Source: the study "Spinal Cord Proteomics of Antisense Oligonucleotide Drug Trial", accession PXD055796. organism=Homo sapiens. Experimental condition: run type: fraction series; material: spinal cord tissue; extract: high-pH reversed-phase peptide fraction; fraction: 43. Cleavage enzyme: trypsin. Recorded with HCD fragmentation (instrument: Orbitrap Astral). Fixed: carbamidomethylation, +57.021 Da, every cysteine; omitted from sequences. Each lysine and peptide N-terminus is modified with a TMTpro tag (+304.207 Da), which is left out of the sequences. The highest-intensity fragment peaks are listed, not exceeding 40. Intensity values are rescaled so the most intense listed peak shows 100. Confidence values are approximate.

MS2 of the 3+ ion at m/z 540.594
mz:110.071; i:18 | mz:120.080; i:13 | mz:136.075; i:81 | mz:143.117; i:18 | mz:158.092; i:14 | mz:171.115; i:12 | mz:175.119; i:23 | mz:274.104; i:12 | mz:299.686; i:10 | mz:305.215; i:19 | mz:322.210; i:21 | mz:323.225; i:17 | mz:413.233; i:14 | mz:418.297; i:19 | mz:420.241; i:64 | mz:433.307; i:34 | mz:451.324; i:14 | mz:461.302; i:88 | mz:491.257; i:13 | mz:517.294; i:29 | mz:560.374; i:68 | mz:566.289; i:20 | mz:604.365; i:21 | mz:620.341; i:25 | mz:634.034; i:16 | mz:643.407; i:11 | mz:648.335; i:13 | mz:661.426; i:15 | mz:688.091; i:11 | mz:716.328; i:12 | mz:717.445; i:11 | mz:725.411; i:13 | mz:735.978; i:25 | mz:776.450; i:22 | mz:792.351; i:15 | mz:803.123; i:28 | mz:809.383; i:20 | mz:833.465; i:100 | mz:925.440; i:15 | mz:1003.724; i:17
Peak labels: {"175.119": "y1", "566.289": "y4", "809.383": "y6", "420.241": "b1", "517.294": "b2", "648.335": "b3", "925.440": "b5", "158.092": "y1-NH3", "792.351": "y6-NH3", "620.341": "a3", "136.075": "Imm-Y", "305.215": "intact tag"}
Likeliest peptide: DPMYNEYLDR
Confidence: 0.99
Modified residues: only the fixed ones
Elemental formula: C65[13C]7H107N15[15N]2O23S
Share of listed intensity explained: 34%
Bond coverage: 7 of 9
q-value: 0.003
Species: Homo sapiens
Neutral mass: 1618.760 Da
Stretches of unproven order: Y7-D9